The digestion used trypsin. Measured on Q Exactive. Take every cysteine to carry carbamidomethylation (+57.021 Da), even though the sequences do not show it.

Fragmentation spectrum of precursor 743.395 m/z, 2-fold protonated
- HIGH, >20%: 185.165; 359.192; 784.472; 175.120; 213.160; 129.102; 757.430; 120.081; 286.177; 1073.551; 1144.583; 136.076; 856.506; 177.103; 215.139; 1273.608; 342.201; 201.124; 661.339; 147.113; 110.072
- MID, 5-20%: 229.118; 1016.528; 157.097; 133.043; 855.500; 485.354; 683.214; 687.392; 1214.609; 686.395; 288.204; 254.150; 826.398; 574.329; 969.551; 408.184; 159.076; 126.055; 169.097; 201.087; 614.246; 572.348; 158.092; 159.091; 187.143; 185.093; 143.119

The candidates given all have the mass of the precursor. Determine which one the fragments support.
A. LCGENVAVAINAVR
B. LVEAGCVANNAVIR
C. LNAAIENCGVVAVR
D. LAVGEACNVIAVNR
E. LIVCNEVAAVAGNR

Pick B, LVEAGCVANNAVIR. Matched b and y ions per candidate: 2 for A, 12 for B, 1 for C, 3 for D and 2 for E.

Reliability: 99%
Annotated peaks: 133.043 [immonium C(cam)]; 158.092 [y(1)-NH3]; 175.120 [y(1)]; 185.165 [a(2)]; 201.087 [internal EA]; 201.124 [internal VE-CO]; 213.160 [b(2)]; 229.118 [internal VE]; 288.204 [y(2)]; 342.201 [b(3)]; 572.348 [y(5)]; 686.395 [y(6)]; 757.430 [y(7)]; 856.506 [y(8)]; 1016.528 [y(9)]; 1073.551 [y(10)]; 1144.583 [y(11)]; 1273.608 [y(12)]